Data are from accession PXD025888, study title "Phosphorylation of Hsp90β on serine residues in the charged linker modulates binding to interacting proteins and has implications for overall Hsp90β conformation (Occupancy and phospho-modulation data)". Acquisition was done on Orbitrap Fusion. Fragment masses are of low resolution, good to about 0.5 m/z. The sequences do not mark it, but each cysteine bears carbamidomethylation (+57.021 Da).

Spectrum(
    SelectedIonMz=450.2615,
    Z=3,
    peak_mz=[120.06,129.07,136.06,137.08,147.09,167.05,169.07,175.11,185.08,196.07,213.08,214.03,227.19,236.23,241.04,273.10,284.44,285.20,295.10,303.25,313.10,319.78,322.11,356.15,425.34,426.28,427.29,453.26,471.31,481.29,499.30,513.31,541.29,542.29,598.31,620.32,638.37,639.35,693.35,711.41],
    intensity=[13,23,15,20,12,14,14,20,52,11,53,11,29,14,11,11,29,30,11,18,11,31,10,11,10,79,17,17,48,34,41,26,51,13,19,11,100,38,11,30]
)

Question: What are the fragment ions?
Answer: y1 at 185.08; y2 at 313.10; y3 at 426.28; y4 at 541.29; y5 at 638.37; y5++ at 319.78; b2 at 303.25; b4 at 499.30; b6 at 711.41; b6++ at 356.15; y5-H2O at 620.32; b2-H2O at 285.20; b4-H2O at 481.29; b8-H2O++ at 453.26; y3 iso1 at 427.29; y4 iso1 at 542.29; y5 iso1 at 639.35

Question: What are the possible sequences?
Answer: K[Label:13C(6)15N(2)]R[Label:13C(6)15N(4)]PVPDPDLQR[Label:13C(6)15N(4)]
P(correct): 99%
Could also be: nothing close